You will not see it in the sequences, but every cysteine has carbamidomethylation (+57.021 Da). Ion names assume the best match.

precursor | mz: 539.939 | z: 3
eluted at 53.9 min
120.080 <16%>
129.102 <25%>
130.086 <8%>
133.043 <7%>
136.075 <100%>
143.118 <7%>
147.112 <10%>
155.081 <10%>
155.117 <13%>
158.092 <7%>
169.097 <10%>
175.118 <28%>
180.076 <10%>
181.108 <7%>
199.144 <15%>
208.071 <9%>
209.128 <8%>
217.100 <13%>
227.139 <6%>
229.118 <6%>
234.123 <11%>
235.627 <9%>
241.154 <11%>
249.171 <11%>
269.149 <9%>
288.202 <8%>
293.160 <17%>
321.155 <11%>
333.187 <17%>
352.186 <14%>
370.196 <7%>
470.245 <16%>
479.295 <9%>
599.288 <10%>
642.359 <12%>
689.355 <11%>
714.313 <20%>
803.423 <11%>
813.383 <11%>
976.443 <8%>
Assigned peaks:
175.118	y1 +R
333.187	y3 +GT
470.245	y4 +H
235.627	y4^2
599.288	y5 +E
714.313	y6 +D
813.383	y7 +V
976.443	y8 +Y
155.117	b1 +[+26.0157]-K
479.295	b5
642.359	b6 +Y
158.092	y1-NH3
155.081	internal-GP
136.075	Y immonium
Match: [+26.0157]-KGPGLYYVDEHGTR
Reliability: 0.50

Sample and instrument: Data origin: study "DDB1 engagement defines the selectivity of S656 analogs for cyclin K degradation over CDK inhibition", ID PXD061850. Sampled organism(s): Homo sapiens. The sample: strain: OCI-AML5; material: cells. Enzymatic digestion was performed using trypsin. Spectra from Q Exactive HF, fragmentation method HCD.